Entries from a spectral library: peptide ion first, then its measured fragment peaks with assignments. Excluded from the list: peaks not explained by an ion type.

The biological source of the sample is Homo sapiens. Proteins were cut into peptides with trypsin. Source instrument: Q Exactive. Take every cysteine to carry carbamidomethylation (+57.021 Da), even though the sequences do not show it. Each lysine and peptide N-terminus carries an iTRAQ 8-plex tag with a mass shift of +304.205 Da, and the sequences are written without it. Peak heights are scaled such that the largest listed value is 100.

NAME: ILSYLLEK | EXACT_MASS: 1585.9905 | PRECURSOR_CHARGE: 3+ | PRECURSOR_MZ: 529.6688
Product m/z | abundance | ion
136.076 | 100 | imm Y
418.293 | 73 | b1
600.399 | 63 | b3-18
451.315 | 62 | y1
618.409 | 41 | b3
580.358 | 39 | y2
763.462 | 32 | b4-18
781.474 | 31 | b4
531.378 | 27 | b2
693.442 | 24 | y3
305.209 | 23 | tag ion
894.557 | 17 | b5
562.346 | 14 | y2-18
753.480 | 12 | a4
390.299 | 10 | a1
END
Confidence: probable, 95%
Close rivals: IISYLIEK - unlikely, 5%